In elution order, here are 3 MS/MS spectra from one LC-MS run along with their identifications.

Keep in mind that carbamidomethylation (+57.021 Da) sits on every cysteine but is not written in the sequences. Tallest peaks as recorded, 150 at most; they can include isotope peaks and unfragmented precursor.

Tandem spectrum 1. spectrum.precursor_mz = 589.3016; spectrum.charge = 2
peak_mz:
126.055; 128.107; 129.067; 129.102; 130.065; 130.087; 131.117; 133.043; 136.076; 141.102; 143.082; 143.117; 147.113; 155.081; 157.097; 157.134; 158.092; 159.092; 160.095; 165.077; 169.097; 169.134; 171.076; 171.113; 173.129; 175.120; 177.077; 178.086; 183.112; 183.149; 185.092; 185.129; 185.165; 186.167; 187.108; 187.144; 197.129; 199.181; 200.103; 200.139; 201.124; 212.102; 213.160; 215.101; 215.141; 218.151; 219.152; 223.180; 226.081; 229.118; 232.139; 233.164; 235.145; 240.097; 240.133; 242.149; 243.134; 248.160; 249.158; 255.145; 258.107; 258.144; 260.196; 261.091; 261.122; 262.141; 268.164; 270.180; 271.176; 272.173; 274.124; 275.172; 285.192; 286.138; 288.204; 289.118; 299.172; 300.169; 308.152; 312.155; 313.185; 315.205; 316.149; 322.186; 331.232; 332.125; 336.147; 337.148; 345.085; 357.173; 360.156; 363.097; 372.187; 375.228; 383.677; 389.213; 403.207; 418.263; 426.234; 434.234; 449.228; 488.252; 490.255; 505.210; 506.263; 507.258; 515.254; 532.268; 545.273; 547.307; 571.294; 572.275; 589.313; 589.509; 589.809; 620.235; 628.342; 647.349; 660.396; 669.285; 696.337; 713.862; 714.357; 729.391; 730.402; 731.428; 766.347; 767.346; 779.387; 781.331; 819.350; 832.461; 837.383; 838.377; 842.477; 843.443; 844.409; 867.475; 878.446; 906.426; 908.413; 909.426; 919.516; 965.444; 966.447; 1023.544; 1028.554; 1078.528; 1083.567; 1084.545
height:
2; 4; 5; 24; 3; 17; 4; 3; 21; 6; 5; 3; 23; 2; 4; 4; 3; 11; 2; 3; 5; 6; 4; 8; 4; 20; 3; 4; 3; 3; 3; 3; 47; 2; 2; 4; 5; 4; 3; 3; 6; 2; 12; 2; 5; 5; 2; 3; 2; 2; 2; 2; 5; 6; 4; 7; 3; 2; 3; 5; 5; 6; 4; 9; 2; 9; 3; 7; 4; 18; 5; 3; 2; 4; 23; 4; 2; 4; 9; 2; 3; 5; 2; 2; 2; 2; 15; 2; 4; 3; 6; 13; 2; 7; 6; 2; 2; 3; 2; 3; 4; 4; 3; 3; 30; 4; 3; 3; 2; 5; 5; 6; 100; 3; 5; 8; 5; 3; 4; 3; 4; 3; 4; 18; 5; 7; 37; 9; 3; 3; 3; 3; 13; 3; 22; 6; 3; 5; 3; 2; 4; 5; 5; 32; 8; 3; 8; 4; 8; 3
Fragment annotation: y1-H2O at 129.102, y1-NH3 at 130.087, y1 at 147.113, a2 at 185.165, a2 M+1 at 186.167, GAA internal at 200.103, b2 at 213.160, AAP internal at 240.133, LGA internal at 242.149, y2 at 262.141, b3 at 270.180, PFD internal at 360.156, y6++ at 383.677, y4-H2O at 488.252, PM[+31.9898]PF internal at 505.210, y4 at 506.263, y6 at 766.347, y6 M+1 at 767.346, y7 at 837.383, y8 at 908.413, y9 at 965.444, y9 M+1 at 966.447, y10 at 1078.528
Plausible peptides: {"VLGAAPM[+31.9898]PFDK": "90%"}
Calculated mass: 1176.5849 Da; Intensity explained: 30%; Cleavages seen: 8 of 10

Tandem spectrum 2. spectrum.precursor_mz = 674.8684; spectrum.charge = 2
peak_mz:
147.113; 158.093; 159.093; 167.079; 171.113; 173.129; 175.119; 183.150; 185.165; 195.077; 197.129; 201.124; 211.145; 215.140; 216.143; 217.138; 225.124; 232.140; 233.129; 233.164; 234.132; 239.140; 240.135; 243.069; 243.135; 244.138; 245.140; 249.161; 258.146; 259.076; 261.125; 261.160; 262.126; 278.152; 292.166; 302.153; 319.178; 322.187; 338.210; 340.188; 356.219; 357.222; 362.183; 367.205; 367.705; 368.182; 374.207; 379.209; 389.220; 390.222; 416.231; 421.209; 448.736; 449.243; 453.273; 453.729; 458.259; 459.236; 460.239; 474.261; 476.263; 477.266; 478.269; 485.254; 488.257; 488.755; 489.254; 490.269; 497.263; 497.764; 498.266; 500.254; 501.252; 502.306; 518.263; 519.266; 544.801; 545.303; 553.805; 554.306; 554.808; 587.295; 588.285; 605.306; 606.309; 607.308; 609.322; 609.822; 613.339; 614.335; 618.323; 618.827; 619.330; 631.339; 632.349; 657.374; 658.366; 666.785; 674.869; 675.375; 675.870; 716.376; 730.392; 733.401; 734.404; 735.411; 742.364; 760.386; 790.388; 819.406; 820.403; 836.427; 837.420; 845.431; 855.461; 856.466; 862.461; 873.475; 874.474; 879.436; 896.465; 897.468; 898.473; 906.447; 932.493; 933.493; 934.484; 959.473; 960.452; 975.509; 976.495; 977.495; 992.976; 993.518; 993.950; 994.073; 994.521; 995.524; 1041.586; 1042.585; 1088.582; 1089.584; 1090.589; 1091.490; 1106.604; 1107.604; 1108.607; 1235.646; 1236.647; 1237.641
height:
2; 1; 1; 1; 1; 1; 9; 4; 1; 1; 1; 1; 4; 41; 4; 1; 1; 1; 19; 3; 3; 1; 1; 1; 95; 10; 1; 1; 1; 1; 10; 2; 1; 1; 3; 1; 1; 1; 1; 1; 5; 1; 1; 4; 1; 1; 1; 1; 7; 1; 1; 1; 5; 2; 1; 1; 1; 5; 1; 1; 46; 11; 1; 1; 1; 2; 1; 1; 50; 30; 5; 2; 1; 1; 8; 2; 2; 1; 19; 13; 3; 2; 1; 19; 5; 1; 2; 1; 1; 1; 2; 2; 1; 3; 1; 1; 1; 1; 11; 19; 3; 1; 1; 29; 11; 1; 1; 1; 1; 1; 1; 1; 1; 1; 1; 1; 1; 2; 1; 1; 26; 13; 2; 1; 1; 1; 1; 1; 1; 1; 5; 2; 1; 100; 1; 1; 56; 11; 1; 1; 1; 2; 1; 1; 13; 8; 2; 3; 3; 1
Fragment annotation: y1-NH3 at 158.093, y1 at 175.119, LP-CO internal at 183.150, LP internal at 211.145, a2 at 215.140, a2 M+1 at 216.143, b2-H2O at 225.124, PY-CO internal at 233.129, PY-CO internal M+1 at 234.132, KE-H2O internal at 240.135, b2 at 243.135, b2 M+1 at 244.138, b2 M+2 at 245.140, KE internal at 258.146, PY internal at 261.125, PY internal M+1 at 262.126, YK internal at 292.166, PGF internal at 302.153, y2 at 322.187, b3-H2O at 338.210, ELP internal at 340.188, b3 at 356.219, b3 M+1 at 357.222, y3-NH3 at 362.183, y6++ at 367.205, y6++ M+1 at 367.705, LPY internal at 374.207, y3 at 379.209, PYK internal at 389.220, PYK internal M+1 at 390.222, YKE internal at 421.209, y7++ at 448.736, b4 at 453.273, y4-NH3 at 459.236, y4-NH3 M+1 at 460.239, y4 at 476.263, y4 M+1 at 477.266, y4 M+2 at 478.269, y8-H2O++ at 488.257, y8-NH3++ at 488.755, y8-NH3++ M+1 at 489.254, y8++ at 497.263, y8++ M+1 at 497.764, y8++ M+2 at 498.266, LPYK internal at 502.306, PYKE internal at 518.263, PYKE internal M+1 at 519.266, y9-H2O++ at 544.801, y9-H2O++ M+1 at 545.303, y9++ at 553.805, y9++ M+1 at 554.306, y9++ M+2 at 554.808, y5-H2O at 587.295, y5-NH3 at 588.285, y5 at 605.306, y5 M+1 at 606.309, y5 M+2 at 607.308, y10-H2O++ at 609.322, y10-H2O++ M+1 at 609.822, y10++ at 618.323, y10++ M+1 at 618.827, y10++ M+2 at 619.330, parent++ at 674.869, y6-NH3 at 716.376, y6 at 733.401, y6 M+1 at 734.404, y6 M+2 at 735.411, b7-H2O at 855.461, b7-H2O M+1 at 856.466, b7 at 873.475, b7 M+1 at 874.474, y7-NH3 at 879.436, y7 at 896.465, y7 M+1 at 897.468, y7 M+2 at 898.473, y8-H2O at 975.509, y8-NH3 at 976.495, y8-NH3 M+1 at 977.495, y8 at 993.518, y8 M+1 at 994.521, y8 M+2 at 995.524, y9-H2O at 1088.582, y9-NH3 at 1089.584, y9-NH3 M+1 at 1090.589, y9 at 1106.604, y9 M+1 at 1107.604, y9 M+2 at 1108.607, y10 at 1235.646, y10 M+1 at 1236.647, y10 M+2 at 1237.641
Plausible peptides: {"IELPYKEPGFR": "99%"}
Calculated mass: 1347.7187 Da; Intensity explained: 91%; Cleavages seen: 10 of 10

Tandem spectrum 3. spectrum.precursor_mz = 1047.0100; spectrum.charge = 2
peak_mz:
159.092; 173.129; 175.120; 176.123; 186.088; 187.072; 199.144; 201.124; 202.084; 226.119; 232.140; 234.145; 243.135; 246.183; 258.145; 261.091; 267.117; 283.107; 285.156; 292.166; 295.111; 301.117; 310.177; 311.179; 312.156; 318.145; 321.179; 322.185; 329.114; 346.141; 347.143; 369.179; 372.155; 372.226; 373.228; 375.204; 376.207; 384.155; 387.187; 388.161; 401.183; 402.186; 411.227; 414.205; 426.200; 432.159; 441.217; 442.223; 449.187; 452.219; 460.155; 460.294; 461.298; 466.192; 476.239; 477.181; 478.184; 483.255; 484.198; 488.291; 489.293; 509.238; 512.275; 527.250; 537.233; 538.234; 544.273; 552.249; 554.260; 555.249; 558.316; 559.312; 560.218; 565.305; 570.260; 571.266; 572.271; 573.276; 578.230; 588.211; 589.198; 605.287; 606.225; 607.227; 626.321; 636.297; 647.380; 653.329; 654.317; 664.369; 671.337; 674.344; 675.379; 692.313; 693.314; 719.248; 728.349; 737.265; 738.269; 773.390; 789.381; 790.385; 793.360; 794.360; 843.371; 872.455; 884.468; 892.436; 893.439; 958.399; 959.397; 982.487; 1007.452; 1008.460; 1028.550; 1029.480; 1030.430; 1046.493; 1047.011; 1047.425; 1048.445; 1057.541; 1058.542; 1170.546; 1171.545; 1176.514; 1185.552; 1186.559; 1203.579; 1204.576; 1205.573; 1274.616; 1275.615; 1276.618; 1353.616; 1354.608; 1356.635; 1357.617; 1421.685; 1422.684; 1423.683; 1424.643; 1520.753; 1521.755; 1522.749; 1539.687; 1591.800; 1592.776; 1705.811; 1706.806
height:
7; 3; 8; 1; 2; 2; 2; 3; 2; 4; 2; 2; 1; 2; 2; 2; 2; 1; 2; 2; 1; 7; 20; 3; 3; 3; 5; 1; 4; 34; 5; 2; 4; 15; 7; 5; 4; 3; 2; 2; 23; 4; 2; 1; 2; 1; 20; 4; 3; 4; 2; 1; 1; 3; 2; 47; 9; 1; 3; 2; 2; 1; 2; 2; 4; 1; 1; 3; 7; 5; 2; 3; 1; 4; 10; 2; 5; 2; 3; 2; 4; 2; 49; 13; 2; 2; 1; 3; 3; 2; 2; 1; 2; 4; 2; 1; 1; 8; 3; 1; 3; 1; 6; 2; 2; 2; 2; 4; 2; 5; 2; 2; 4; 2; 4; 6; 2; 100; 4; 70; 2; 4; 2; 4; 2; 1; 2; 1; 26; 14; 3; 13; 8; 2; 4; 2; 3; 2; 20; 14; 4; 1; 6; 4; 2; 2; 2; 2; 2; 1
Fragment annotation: a2 at 173.129, b2 at 201.124, y2 at 246.183, b3 at 258.145, GEN-H2O internal at 283.107, NAV internal at 285.156, GEN internal at 301.117, PVD internal at 312.156, b4-H2O at 369.179, GENA internal at 372.155, b4 at 387.187, PVDV internal at 411.227, y4 at 476.239, b5-NH3 at 484.198, PVDVT internal at 512.275, a6 at 544.273, b6-H2O at 554.260, b6-NH3 at 555.249, b6 at 572.271, b6 M+1 at 573.276, y5 at 605.287, b7-H2O at 653.329, b7-NH3 at 654.317, b7 at 671.337, y6 at 692.313, y6 M+1 at 693.314, y7 at 793.360, y7 M+1 at 794.360, y8 at 892.436, y8 M+1 at 893.439, y9 at 1007.452, y9 M+1 at 1008.460, y11-H2O at 1185.552, y11-H2O M+1 at 1186.559, y11 at 1203.579, y11 M+1 at 1204.576, y11 M+2 at 1205.573, y12 at 1274.616, y12 M+1 at 1275.615, y12 M+2 at 1276.618, y13 at 1421.685, y13 M+1 at 1422.684, y13 M+2 at 1423.683, y14 at 1520.753, y14 M+1 at 1521.755, y14 M+2 at 1522.749, y15 at 1591.800, y16 at 1705.811, y16 M+1 at 1706.806
Plausible peptides: {"SLGENAVFAPVDVTSEDDVK isolated at M+1": "99%"}
Calculated mass: 2091.0008 Da; Intensity explained: 25%; Cleavages seen: 15 of 19

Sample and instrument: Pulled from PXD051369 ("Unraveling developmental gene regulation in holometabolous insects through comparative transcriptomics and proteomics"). Sample organism: Bombyx mori. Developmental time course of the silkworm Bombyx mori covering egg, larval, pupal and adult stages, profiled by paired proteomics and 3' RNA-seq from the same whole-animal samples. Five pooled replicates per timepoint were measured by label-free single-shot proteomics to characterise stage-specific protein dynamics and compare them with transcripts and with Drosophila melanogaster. Sample conditions: material: whole animal; time: pupa, day 3 post-pupation; stage: pupa. Digestion was done with trypsin. Instrument: Orbitrap Exploris 480 (fragmentation by HCD).